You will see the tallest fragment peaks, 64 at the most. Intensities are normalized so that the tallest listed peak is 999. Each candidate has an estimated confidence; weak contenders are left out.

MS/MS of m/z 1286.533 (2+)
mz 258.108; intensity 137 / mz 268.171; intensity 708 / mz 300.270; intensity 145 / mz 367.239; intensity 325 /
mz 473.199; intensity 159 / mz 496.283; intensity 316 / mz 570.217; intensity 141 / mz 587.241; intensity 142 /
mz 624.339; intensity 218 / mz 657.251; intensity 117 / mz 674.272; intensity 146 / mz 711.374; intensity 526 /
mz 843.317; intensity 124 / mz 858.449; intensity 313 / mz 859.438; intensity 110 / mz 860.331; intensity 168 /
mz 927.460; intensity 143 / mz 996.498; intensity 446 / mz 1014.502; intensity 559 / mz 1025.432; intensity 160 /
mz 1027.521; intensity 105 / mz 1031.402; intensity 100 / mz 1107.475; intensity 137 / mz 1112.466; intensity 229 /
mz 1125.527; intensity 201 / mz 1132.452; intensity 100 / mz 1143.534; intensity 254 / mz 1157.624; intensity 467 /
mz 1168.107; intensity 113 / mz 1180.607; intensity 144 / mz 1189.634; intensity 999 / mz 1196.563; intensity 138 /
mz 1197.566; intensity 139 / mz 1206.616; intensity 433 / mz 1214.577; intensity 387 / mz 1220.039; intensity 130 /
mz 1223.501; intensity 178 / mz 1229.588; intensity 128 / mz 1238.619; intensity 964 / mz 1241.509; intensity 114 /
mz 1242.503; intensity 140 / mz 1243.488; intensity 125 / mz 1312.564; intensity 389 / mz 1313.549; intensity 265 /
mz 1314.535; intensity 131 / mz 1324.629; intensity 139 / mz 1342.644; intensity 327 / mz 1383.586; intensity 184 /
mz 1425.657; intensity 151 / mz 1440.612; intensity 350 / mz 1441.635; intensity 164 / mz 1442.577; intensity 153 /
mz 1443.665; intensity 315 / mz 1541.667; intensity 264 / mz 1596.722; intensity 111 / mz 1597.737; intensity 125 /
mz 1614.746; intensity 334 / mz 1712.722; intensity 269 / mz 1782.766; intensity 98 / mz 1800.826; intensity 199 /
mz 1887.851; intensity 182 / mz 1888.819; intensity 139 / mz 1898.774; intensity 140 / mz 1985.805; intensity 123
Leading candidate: AADSQNSGEGNTGAAESS[Phospho]FSQEVSR[Label:13C(6)]
Est. probability: 0.98
Other candidates: nothing close
PTMs: phosphorylation on S18 and a heavy SILAC label on R25
Calculated mass: 2571.0454 Da
Bonds covered: 18 of 24
Protein match: Nucleoprotein TPR (TPR, P12270)
Location: 2031-2055
Organism: Homo sapiens
Order not fixed by the main ion series: A1-D3, S4-Q5, G8-E9, G10-N11, S24-R25
Labelled peaks:
268.171 → y2 +SR[Label:13C(6)]
367.239 → y3 +V
496.283 → y4 +E
624.339 → y5 +Q
711.374 → y6 +S
858.449 → y7 +F
1025.432 → y8 +S[Phospho]
1112.466 → y9 +S
1241.509 → y10 +E
1312.564 → y11 +A
1383.586 → y12 +A
1440.612 → y13 +G
1541.667 → y14 +T
1712.722 → y16 +GN
1898.774 → y18 +GE
1985.805 → y19 +S
258.108 → b3 +AAD
473.199 → b5 +SQ
587.241 → b6 +N
674.272 → b7 +S
860.331 → b9 +GE
1031.402 → b11 +GN
1132.452 → b12 +T
927.460 → y8-H3PO4
1014.502 → y9-H3PO4
1143.534 → y10-H3PO4
1223.501 → y10-H2O
1214.577 → y11-H3PO4
1342.644 → y13-H3PO4
1443.665 → y14-H3PO4
1614.746 → y16-H3PO4
1800.826 → y18-H3PO4
1887.851 → y19-H3PO4
570.217 → b6-NH3
657.251 → b7-NH3
843.317 → b9-NH3
1242.503 → b14-H2O
1243.488 → b14-NH3
1313.549 → b15-H2O
1314.535 → b15-NH3
1442.577 → b16-H2O

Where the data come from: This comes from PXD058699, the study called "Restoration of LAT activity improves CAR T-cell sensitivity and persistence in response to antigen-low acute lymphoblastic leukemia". This sample is of Homo sapiens origin. Conditions of this sample: strain: Jurkat (CD22BBz CAR clone) co-incubated with NALM6; material: cells; time: 15 min co-incubation; extract: phosphopeptides (TiO2 and Fe-NTA enrichment); fraction: high pH fraction 5. The peptides come from proteins digested with trypsin. Instrument = Q Exactive HF-X; fragmentation = HCD.